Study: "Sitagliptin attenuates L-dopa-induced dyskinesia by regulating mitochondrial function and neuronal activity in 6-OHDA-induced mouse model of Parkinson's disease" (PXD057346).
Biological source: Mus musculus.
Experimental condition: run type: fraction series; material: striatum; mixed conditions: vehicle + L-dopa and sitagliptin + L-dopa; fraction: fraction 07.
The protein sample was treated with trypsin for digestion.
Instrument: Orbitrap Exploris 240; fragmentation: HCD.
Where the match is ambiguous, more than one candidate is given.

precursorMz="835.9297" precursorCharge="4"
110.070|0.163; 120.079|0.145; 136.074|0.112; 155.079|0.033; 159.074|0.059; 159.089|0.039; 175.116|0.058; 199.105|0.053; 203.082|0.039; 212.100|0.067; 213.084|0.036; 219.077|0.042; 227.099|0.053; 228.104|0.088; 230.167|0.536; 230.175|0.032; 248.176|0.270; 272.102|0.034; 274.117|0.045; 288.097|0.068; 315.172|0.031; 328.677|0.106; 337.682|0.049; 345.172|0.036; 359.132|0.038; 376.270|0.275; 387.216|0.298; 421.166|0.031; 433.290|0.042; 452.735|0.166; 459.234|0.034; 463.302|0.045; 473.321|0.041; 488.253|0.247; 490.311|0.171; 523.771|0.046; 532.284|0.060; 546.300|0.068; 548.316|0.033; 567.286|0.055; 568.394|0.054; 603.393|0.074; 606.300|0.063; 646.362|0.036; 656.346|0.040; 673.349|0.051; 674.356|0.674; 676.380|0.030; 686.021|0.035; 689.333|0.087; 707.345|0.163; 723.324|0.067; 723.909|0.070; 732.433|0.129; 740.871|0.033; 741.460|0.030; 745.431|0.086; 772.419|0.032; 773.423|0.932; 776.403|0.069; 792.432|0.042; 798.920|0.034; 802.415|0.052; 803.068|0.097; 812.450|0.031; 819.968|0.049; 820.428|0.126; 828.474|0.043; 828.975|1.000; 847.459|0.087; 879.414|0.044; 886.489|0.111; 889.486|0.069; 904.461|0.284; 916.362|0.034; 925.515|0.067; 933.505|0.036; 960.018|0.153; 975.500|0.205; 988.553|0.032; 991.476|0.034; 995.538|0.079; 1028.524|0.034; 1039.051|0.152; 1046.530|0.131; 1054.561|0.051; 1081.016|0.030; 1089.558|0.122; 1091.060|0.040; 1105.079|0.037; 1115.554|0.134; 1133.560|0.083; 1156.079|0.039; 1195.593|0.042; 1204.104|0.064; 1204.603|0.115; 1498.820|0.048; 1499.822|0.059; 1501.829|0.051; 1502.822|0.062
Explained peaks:
376.270 y1 +K[+229.1629]
490.311 y2 +N
603.393 y3 +I
732.433 y4 +E
847.459 y5 +D
1089.558 y7 +NQ
723.909 y8^2+ +K[+229.1629]
828.975 y10^2+ +PL
886.489 y11^2+ +D
960.018 y12^2+ +F
995.538 y13^2+ +A
1039.051 y14^2+ +S
546.300 b3 +[+229.1629]-QST
674.356 b4 +Q
773.423 b5 +V
904.461 b6 +M
975.500 b7 +A
1046.530 b8 +A
1133.560 b9 +S
819.968 y10-H2O^2+
656.346 b4-H2O
1028.524 b8-H2O
1115.554 b9-H2O
646.362 a4
745.431 a5
159.074 int(AS)
203.082 int(MA)
213.084 int(DP)
219.077 int(SM)
274.117 int(MAA)
421.166 int(SAFD)
568.394 int(PLK[+229.1629])
925.515 int(PLK[+229.1629]NQD)
120.079 imm F
230.167 intact tag
Best candidate: [+229.1629]-QSTQVMAASMSAFDPLK[+229.1629]NQDEINK[+229.1629], probability 0.95
PTMs: a TMT 6/10/11-plex tag on the N-terminus, a TMT 6/10/11-plex tag on K17 and a TMT 6/10/11-plex tag on K24 | Elemental formula: C135[13C]12H241N34[15N]3O46S2 | Calculated monoisotopic mass: 3339.7411 Da | Error: -15.4 ppm | Share of listed intensity explained: 59% | Cleavages seen: 19 of 23 | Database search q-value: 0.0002 | Protein: TFG protein (Tfg, Q9Z1A1) | Location: 157-180 | Observed mass: 3339.690 Da | Stretches of unproven order: Q1-T3, P15-L16, N18-Q19